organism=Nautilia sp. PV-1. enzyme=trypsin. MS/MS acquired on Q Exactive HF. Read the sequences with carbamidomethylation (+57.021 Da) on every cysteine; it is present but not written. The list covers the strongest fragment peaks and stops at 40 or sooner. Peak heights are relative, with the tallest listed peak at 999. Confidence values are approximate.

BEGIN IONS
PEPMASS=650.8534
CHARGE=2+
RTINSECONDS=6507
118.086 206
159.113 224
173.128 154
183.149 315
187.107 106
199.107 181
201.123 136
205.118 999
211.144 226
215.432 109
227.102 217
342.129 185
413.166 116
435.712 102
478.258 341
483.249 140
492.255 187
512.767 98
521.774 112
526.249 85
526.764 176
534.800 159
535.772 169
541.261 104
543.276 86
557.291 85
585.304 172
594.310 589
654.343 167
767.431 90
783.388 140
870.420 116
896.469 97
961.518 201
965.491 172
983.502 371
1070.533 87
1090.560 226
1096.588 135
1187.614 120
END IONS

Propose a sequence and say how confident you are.
LPEDAKLESLSV - firm

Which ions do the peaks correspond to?
y1+ = 118.09 | y2+ = 205.12 | y9+ = 961.52 | y10+ = 1090.56 | y11+ = 1187.61 | y11++ = 594.31 | b2+ = 211.14 | b5+ = 526.25 | b6+ = 654.34 | b7+ = 767.43 | b8+ = 896.47 | b9+ = 983.50 | b9++ = 492.26 | b10+ = 1096.59 | y2-H2O+ = 187.11 | y11-H2O++ = 585.30 | b9-H2O+ = 965.49 | b9-H2O++ = 483.25 | a2+ = 183.15 | int(SL-CO) = 173.13 | int(PE-CO) = 199.11 | int(SL) = 201.12 | int(PE) = 227.10 | int(PED) = 342.13 | int(PEDA) = 413.17 | int(PEDAK) = 541.26